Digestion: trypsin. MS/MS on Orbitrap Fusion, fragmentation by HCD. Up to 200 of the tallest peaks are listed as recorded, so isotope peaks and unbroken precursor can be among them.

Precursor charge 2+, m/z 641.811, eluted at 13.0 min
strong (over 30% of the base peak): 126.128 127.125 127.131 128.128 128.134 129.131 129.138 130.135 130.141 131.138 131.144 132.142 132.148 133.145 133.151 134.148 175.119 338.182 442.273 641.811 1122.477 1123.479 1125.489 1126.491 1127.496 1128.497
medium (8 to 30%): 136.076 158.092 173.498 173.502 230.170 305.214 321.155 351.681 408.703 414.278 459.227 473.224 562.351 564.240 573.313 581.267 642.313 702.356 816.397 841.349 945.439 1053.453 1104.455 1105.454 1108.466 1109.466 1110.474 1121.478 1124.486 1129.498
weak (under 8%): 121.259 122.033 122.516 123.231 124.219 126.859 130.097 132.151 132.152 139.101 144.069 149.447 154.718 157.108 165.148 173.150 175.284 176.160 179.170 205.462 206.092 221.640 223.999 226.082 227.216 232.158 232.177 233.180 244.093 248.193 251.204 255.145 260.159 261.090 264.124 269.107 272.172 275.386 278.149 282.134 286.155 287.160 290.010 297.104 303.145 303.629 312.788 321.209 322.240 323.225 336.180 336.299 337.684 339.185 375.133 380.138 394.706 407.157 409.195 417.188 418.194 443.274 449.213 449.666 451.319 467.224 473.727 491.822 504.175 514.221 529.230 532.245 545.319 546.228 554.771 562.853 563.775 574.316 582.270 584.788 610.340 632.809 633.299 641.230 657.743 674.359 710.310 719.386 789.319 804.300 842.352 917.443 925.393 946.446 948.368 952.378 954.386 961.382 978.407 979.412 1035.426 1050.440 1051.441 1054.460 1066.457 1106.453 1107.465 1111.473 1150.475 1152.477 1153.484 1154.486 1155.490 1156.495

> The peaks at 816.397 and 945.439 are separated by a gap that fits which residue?
Observed difference: 129.042. Matching residue: glutamate (E). Residue mass: 129.043.

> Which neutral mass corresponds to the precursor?
1281.607 Da, found by subtracting 1.00728 from the m/z and multiplying the difference by 2.

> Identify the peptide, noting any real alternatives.
[TMTpro]-HMENEYR
Posterior probability: 0.99

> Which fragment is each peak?
m/z 338.182: y2
m/z 129.138: reporter ion
m/z 131.144: reporter ion
m/z 641.811: prec²⁺
m/z 130.141: reporter ion
m/z 128.128: reporter ion
m/z 128.134: reporter ion
m/z 133.151: reporter ion
m/z 129.131: reporter ion
m/z 132.148: reporter ion
m/z 126.128: reporter ion
m/z 127.125: reporter ion
m/z 127.131: reporter ion
m/z 130.135: reporter ion
m/z 134.148: reporter ion
m/z 131.138: reporter ion
m/z 175.119: y1
m/z 132.142: reporter ion
m/z 133.145: reporter ion
m/z 442.273: b1
m/z 642.313: prec²⁺ M+1
m/z 581.267: y4
m/z 408.703: b4²⁺
m/z 414.278: a1
m/z 841.349: y6
m/z 321.155: y2-NH3
m/z 945.439: b5
m/z 702.356: b3
m/z 473.224: b5²⁺
m/z 305.214: tag ion
m/z 158.092: y1-NH3
m/z 564.240: y4-NH3
m/z 573.313: b2
m/z 816.397: b4
m/z 136.076: immonium Y
m/z 467.224: y3
m/z 710.310: y5
m/z 339.185: y2 M+1
m/z 582.270: y4 M+1
m/z 504.175: internal MENE
m/z 917.443: a5
m/z 282.134: y4-H2O²⁺
m/z 842.352: y6 M+1
m/z 574.316: b2 M+1
m/z 473.727: b5²⁺ M+1
m/z 674.359: a3
m/z 946.446: b5 M+1
m/z 632.809: prec-H2O²⁺
m/z 633.299: prec-NH3²⁺
m/z 545.319: a2
m/z 132.151: reporter ion
m/z 443.274: b1 M+1
m/z 449.213: y3-H2O
m/z 375.133: internal MEN
m/z 407.157: internal NEY
m/z 157.108: y1-H2O
m/z 132.152: reporter ion

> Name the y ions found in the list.
y1, y2, y3, y4, y5 and y6.